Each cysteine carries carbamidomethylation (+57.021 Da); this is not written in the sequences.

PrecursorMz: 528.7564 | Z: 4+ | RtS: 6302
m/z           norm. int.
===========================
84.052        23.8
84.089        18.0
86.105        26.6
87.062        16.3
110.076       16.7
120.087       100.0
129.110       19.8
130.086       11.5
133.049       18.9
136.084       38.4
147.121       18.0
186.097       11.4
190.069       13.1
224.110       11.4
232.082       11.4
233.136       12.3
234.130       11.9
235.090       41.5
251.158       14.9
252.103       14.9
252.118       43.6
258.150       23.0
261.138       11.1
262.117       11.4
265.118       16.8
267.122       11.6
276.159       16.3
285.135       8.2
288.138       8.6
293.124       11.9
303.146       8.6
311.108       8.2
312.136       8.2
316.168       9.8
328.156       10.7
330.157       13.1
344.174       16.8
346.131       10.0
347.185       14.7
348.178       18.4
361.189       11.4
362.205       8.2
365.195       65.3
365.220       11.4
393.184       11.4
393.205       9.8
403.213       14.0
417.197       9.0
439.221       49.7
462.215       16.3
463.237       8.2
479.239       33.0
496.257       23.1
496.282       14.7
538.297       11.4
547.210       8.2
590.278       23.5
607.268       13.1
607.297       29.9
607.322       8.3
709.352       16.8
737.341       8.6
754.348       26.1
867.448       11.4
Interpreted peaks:
276.159 → y_2 +EK
439.221 → y_3 +Y
538.297 → y_4 +V
365.195 → b_3 +NHL
479.239 → b_4 +N
607.297 → b_5 +Q
867.448 → b_7 +FL
130.086 → y_1-NH3
258.150 → y_2-H2O
261.138 → y_4-NH3++
347.185 → b_3-H2O
462.215 → b_4-NH3
590.278 → b_5-NH3
737.341 → b_6-NH3
224.110 → a_2
361.189 → int(NFV)
362.205 → int(FLT)
Candidates:
#1 NHLNQFLTNCANFVYEK [99%]
Modifications: only the fixed ones
Chemical formula: C94H138N26O28S
Monoisotopic mass: 2110.9895 Da
Mass error: +3.3 ppm
Explained intensity: 30%
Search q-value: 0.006
Measured neutral mass: 2110.996 Da
Residues the ladder does not order: N1-L3, F6-L7, T8-F13, E16-K17

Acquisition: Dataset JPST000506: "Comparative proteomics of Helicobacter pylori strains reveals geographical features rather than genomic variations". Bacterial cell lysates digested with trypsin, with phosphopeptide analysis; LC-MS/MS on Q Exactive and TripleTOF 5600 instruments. Sample details: organism: Helicobacter pylori. Digestion was done with trypsin.